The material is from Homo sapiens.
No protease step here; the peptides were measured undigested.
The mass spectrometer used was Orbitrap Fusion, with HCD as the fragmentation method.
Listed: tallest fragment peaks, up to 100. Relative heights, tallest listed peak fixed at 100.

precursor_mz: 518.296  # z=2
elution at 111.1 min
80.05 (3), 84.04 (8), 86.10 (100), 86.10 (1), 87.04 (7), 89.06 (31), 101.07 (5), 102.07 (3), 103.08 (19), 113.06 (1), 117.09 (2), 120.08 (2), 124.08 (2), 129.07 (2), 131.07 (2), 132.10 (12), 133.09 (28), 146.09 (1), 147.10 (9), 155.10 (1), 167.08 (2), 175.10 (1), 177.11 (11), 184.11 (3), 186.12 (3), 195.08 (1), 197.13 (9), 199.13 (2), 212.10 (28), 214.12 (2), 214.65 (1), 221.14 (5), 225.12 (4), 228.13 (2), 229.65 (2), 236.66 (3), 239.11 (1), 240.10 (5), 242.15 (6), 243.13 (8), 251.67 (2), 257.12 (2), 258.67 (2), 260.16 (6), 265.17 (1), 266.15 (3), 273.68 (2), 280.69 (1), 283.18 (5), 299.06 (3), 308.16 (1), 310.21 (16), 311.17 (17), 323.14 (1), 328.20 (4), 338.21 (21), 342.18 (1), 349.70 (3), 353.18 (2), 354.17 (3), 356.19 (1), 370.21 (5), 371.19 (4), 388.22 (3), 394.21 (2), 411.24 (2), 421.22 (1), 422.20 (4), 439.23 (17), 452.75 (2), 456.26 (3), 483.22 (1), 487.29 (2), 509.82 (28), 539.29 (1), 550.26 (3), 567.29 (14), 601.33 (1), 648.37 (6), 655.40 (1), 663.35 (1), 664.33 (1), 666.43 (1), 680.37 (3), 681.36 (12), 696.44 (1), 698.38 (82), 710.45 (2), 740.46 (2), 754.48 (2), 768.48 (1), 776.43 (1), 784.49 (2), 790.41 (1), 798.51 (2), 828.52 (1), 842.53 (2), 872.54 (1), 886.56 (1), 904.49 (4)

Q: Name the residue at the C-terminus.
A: The residue is leucine or isoleucine (L/I).

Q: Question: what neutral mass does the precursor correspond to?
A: 1034.577 Da, the result of (m/z minus 1.00728) times 2.

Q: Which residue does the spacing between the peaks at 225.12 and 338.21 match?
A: The gap amounts to 113.09; the matching residue is leucine or isoleucine (L/I) at residue mass 113.08.

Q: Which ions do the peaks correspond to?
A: 84.04 is a1; 86.10 is Imm-L/I; 101.07 is Imm-Q; 132.10 is y1; 184.11 is PN-28 internal; 186.12 is NV-28 internal; 197.13 is a2; 212.10 is PN internal; 214.12 is NV internal; 225.12 is b2; 228.13 is VQ internal; 242.15 is y2-18; 243.13 is y2-17; 257.12 is QQ internal; 260.16 is y2; 310.21 is a3; 311.17 is PNV internal; 338.21 is b3; 342.18 is NVQ internal; 356.19 is VQQ internal; 370.21 is y3-18; 371.19 is y3-17; 388.22 is y3; 439.23 is PNVQ internal; 487.29 is y4; 567.29 is PNVQQ internal; 601.33 is y5; 648.37 is b6; 681.36 is y6-17; 698.38 is y6; 776.43 is b7; 904.49 is b8

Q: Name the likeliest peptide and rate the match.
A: (-17.03)-QLIPNVQQL
Reliability: 99%
Alternative assignments: none found

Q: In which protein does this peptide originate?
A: Ras-related GTP-binding protein A (RRAGA, Q7L523), residues 179 to 187 (not unique: other genes encoding it, 1).